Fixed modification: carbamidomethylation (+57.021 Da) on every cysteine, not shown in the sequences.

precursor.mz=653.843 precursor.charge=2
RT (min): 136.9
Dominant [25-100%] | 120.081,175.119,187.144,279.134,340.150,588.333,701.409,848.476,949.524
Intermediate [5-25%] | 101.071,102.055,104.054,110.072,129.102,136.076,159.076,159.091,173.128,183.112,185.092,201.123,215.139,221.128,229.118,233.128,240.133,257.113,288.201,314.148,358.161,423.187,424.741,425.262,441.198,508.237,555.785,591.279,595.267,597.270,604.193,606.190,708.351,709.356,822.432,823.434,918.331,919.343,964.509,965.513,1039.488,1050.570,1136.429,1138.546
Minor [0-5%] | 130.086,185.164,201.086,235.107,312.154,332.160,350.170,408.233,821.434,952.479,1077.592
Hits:
#1 (+27.99)-DLTTFLYHLR [85%]
#2 none of these [15%]
Monoisotopic mass: 1305.6717 Da | Organism: Mus musculus | Measured neutral mass: 1305.671 Da | Residues whose order the peaks leave open: D1-L2, L6-Y7
Labelled peaks: 110.072 (immonium H); 120.081 (immonium F); 136.076 (immonium Y); 175.119 (y1); 187.144 (internal LT-CO); 215.139 (internal LT); 229.118 (a2); 257.113 (b2); 288.201 (y2); 332.160 (internal TTF-H2O); 340.150 (b3-H2O); 350.170 (internal TTF); 358.161 (b3); 408.233 (y3-NH3); 424.741 (y6(2+)); 425.262 (y3); 441.198 (b4-H2O); 701.409 (y5); 848.476 (y6); 949.524 (y7); 1050.570 (y8)

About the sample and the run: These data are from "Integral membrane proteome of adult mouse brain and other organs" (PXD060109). Sample organism: Mus musculus. Recorded for this sample: genotype: wild type; material: forebrain; extract: integral membrane fraction (carbonate-extracted); time: adult. The protease here was trypsin.